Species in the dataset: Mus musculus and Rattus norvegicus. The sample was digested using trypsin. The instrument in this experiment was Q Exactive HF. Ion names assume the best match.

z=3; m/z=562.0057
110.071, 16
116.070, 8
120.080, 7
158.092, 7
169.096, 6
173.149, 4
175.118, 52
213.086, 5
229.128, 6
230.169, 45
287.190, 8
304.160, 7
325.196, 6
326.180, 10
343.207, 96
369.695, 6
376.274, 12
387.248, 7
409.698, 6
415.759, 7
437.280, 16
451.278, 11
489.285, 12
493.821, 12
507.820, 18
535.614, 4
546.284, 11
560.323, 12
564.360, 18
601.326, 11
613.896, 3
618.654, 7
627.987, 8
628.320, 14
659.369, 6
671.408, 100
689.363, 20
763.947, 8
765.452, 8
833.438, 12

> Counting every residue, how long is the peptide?
12 residues.

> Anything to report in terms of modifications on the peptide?
Yes, the following: a TMT 6/10/11-plex tag on the N-terminus and a TMT 6/10/11-plex tag on K2.

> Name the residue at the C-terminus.
R = arginine.

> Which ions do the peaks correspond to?
175.118  y1 +R
343.207  y3 +PA
287.190  b1 +(tmt)-G
387.248  b3^2 +K(tmt)E
415.759  b4^2 +G
451.278  b5^2 +A
507.820  b6^2 +I
564.360  b7^2 +I
613.896  b8^2 +V
671.408  b9^2 +D
158.092  y1-17
229.128  y2-17
325.196  y3-18
326.180  y3-17
765.452  y7-18
169.096  internal PA
213.086  internal DP
230.169  whole tag

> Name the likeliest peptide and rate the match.
(tmt)-GK(tmt)EGAIIVDPAR (99%)

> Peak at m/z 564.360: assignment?
The m/z 564.360 peak is b7^2, meaning the first 7 residues (GKEGAII), charge 2+.

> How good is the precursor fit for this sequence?
Referenced to the computed m/z of 562.0101, the error is -7.8 ppm.

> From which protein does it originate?
Protein unc-45 homolog A (Unc45a, Q99KD5, Mus musculus), residues 278 to 289; the same sequence is also encoded elsewhere (other genes: 2).

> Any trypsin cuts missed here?
Cleavage was missed after K2, for a total of 1.